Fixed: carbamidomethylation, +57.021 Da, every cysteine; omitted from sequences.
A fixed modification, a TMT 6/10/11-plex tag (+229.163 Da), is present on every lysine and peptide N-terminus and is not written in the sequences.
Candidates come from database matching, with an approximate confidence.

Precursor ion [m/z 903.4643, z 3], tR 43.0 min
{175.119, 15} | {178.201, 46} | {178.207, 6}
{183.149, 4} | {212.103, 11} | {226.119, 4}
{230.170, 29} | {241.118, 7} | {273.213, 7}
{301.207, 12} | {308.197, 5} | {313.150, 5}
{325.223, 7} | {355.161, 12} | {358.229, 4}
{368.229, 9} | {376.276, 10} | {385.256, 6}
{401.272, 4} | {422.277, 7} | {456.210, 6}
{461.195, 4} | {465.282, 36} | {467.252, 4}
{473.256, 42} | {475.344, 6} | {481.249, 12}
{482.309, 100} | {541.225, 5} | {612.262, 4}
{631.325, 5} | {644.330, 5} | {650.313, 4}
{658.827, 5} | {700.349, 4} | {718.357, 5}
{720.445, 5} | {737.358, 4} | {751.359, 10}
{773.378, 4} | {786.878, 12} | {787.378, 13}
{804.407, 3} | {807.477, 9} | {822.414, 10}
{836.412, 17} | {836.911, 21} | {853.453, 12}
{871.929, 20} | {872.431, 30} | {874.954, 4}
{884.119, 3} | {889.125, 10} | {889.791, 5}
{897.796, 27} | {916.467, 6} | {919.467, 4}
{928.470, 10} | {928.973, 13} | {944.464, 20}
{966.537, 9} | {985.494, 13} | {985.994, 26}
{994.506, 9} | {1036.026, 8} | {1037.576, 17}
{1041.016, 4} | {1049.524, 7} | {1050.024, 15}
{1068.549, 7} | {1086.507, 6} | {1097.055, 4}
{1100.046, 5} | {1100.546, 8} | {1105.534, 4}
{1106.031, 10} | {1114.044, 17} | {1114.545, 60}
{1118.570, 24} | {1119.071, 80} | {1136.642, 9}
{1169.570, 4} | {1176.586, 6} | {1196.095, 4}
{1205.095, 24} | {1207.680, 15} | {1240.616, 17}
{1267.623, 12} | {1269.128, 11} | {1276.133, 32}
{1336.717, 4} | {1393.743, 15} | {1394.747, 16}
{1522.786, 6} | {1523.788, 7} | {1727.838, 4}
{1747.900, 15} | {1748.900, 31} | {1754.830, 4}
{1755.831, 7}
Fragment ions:
  175.119 y1+
  385.256 y3+
  482.309 y4+
  853.453 y7+
  966.537 y8+
  1037.576 y9+
  1136.642 y10+
  1207.680 y11+
  1336.717 y12+
  1393.743 y13+
  1522.786 y14+
  1747.900 y16+
  1118.570 y21++
  301.207 b1+
  358.229 b2+
  473.256 b3+
  631.325 b5+
  718.357 b6+
  481.249 b8++
  751.359 b13++
  786.878 b14++
  836.412 b15++
  871.929 b16++
  928.470 b17++
  985.494 b18++
  1049.524 b19++
  1114.044 b20++
  368.229 y3-NH3+
  465.282 y4-NH3+
  700.349 b6-H2O+
  787.378 b7-H2O+
  944.464 b8-NH3+
  1169.570 b10-NH3+
  919.467 b17-H2O++
  1041.016 b19-NH3++
  1105.534 b20-NH3++
  273.213 a1+
  897.796 prec-NH3+++
  226.119 int PQ
  308.197 int PPI
  355.161 int PQE
  541.225 int PQEGE
  612.262 int PQEGEA
  230.170 tag ion
  836.911 b15++ isotope
  872.431 b16++ isotope
  928.973 b17++ isotope
  985.994 b18++ isotope
  1050.024 b19++ isotope
  1106.031 b20-NH3++ isotope
  1394.747 y13+ isotope
  1523.788 y14+ isotope
Proposed peptide: AGDTGSSRPQEGEAVALNQEPPIR
Confidence: secure
Monoisotopic mass: 2707.3728 Da | Bond coverage: 19 of 23 | Source protein: Ras-related protein Rab-17 (Rab17, P35292) | Residues: 184-207

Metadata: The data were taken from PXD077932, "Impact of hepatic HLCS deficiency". The biological material was derived from Mus musculus. Conditions of this sample: run type: fraction series; material: liver; genotype: Hlcs floxed; time: 24 h fasted; tmt mix: eGFP-injected control and iCre-injected Hlcs liver knockout; fraction: 6. The proteins were cleaved with trypsin. For these measurements the instrument was Orbitrap Fusion Lumos and fragmentation was done by HCD.